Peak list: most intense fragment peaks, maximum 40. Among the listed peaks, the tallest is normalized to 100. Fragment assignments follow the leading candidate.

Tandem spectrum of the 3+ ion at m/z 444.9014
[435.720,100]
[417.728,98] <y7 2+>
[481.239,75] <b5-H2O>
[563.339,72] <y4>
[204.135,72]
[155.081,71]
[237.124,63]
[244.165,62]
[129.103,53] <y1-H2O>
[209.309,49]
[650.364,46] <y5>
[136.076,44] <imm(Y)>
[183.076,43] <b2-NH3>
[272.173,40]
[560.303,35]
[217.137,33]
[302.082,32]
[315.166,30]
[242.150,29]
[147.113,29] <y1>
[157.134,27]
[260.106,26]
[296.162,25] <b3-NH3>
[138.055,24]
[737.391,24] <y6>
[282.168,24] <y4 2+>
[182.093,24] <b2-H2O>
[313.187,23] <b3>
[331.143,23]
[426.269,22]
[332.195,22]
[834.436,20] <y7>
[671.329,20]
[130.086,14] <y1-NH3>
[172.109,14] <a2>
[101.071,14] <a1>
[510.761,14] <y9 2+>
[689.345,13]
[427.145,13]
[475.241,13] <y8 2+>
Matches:
- QALADPSSPYRK: very high, 99%
Modifications: none
Chemical formula: C58H93N17O19
Calculated monoisotopic mass: 1331.6834 Da
Share of listed intensity explained: 45%
Backbone bonds with an ion: 7 of 11
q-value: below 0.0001
Precursor neutral mass: 1331.682 Da
Order taken from the database: Q1-L3, P9-R11

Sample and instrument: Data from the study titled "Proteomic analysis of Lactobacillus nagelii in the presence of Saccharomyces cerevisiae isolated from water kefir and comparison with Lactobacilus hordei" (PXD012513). Conditions of this sample: organism: Liquorilactobacillus hordei; strain: TMW 1.1822; material: whole culture cells; treatment: none (single culture); time: 10 hour; medium: water kefir medium. Proteolysis: trypsin. Acquisition: HCD on Q Exactive HF.